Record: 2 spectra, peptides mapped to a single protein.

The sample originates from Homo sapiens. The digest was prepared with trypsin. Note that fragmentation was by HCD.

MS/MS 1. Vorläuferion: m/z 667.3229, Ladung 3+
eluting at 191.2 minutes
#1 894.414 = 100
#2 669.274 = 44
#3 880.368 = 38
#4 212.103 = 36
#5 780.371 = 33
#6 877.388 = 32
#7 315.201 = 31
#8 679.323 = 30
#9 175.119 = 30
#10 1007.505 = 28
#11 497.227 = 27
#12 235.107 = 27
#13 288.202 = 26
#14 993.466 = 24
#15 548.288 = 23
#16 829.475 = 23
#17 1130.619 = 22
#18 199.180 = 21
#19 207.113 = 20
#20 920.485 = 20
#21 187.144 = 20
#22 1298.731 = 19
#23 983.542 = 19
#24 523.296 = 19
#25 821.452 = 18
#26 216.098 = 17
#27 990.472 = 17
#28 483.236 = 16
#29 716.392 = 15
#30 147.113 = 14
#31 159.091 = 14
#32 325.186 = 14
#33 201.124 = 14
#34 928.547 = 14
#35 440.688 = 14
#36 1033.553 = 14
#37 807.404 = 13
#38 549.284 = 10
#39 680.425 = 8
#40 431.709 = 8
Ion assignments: y1+ +R (175.119), y2+ +L (288.202), y4+ +ME (548.288), y5+ +M (679.323), y6+ +T (780.371), y7+ +N (894.414), y8+ +L (1007.505), b7+ (669.274), b9+ +PN (880.368), b9++ (440.688), b10++ +L (497.227), y7-NH3+ (877.388), y8-NH3+ (990.472), int PN (212.103), int TN (216.098), int PNL (325.186)
Possible sequences: {"GAGHTNMPNLLNTMMELR": 0.99}

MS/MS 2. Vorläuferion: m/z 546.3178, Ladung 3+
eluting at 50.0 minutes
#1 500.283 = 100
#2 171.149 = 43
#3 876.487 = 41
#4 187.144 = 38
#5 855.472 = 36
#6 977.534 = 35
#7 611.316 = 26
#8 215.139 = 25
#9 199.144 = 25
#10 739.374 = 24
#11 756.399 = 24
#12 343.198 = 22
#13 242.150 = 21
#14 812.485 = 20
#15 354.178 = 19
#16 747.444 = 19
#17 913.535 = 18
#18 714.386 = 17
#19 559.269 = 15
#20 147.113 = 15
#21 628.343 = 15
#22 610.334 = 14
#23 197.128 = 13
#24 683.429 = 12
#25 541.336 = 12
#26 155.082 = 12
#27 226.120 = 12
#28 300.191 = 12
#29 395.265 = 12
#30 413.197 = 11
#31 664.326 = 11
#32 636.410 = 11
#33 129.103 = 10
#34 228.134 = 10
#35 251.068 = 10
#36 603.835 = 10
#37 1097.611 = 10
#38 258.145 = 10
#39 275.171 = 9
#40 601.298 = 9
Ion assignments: y1+ +K (147.113), y2+ +Q (275.171), y4+ +PQ (500.283), y5+ +Q (628.343), y6+ +Q (756.399), y7+ +V (855.472), b2+ +VV (199.144), b3+ +T (300.191), b5+ +IQ (541.336), y1-H2O+ (129.103), y2-NH3+ (258.145), y5-NH3+ (611.316), y6-NH3+ (739.374), b4-H2O+ (395.265), b6-H2O+ (636.410), a2+ (171.149), int TI-CO (187.144), int TI-H2O (197.128), int TI (215.139), int QP (226.120), int QV (228.134), int IQ (242.150), int TIQ (343.198), int QQP (354.178)
Possible sequences: {"VVTIQLQVQQPQQK": 0.99}

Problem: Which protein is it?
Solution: Chromodomain-helicase-DNA-binding protein 8 (CHD8, Q9HCK8).